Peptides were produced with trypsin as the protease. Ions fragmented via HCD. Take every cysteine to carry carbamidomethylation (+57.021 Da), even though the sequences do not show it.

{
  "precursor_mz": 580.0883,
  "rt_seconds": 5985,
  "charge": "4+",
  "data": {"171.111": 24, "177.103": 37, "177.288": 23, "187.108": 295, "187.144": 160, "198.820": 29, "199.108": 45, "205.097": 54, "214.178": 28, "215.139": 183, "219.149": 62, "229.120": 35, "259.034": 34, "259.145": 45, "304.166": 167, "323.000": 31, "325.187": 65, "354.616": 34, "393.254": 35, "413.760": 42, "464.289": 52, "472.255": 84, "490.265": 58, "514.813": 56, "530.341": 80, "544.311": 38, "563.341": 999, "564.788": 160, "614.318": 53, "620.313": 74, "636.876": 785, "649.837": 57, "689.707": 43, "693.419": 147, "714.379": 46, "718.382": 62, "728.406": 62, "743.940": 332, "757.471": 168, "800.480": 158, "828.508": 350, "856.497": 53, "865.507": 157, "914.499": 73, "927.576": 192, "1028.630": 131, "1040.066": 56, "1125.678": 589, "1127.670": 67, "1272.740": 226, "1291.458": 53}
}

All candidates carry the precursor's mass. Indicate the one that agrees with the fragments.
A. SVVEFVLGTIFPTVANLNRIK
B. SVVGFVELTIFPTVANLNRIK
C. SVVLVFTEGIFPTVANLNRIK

Select B (SVVGFVELTIFPTVANLNRIK).

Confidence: firm, 99%
Fragment annotation: 530.341 y4; 757.471 y6 +NL; 828.508 y7 +A; 927.576 y8 +V; 464.289 y8++; 1028.630 y9 +T; 514.813 y9++; 1125.678 y10 +P; 563.341 y10++; 1272.740 y11 +F; 636.876 y11++; 693.419 y12++ +I; 743.940 y13++ +T; 800.480 y14++ +L; 187.108 b2 +SV; 490.265 b5 +VGF; 718.382 b7 +VE; 856.497 y15-NH3++; 325.187 b4-H2O; 472.255 b5-H2O; 914.499 b9-H2O; 171.111 int VA; 177.103 int GF-CO; 187.144 int LT-CO; 199.108 int PT; 205.097 int GF; 215.139 int LT; 229.120 int VE; 304.166 int VGF